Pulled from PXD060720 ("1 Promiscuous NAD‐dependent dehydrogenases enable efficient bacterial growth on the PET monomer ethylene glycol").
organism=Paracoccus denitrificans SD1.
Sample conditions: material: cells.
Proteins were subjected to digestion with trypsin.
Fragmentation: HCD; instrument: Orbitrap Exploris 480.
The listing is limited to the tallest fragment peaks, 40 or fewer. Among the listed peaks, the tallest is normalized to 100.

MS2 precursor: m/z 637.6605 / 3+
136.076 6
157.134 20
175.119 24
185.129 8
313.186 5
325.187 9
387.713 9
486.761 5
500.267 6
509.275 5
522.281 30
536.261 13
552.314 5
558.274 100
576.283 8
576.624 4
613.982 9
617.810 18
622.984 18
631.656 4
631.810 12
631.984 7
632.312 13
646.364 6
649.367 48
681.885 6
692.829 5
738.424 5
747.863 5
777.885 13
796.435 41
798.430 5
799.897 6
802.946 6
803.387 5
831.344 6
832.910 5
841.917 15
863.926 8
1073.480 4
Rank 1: ALQAVLPAPTDFPYTIR plus a calcium ion in place of two protons (+37.947 Da), site not determined (prob. 40%)
Interpreted peaks:
136.076 6 Y immonium
157.134 20 a2
175.119 24 y1
185.129 8 b2
313.186 5 b3
325.187 9 y5(2+)
387.713 9 unassigned
486.761 5 unassigned
500.267 6 unassigned
509.275 5 unassigned
522.281 30 unassigned
536.261 13 unassigned
552.314 5 y4
558.274 100 unassigned
576.283 8 unassigned
576.624 4 unassigned
613.982 9 y16(3+)
617.810 18 unassigned
622.984 18 unassigned
631.656 4 precursor-18(3+)
631.810 12 unassigned
631.984 7 precursor-17(3+)
632.312 13 unassigned
646.364 6 unassigned
649.367 48 y5
681.885 6 unassigned
692.829 5 unassigned
738.424 5 unassigned
747.863 5 unassigned
777.885 13 unassigned
796.435 41 y6
798.430 5 unassigned
799.897 6 y14(2+)
802.946 6 unassigned
803.387 5 unassigned
831.344 6 unassigned
832.910 5 unassigned
841.917 15 unassigned
863.926 8 y15(2+)
1073.480 4 unassigned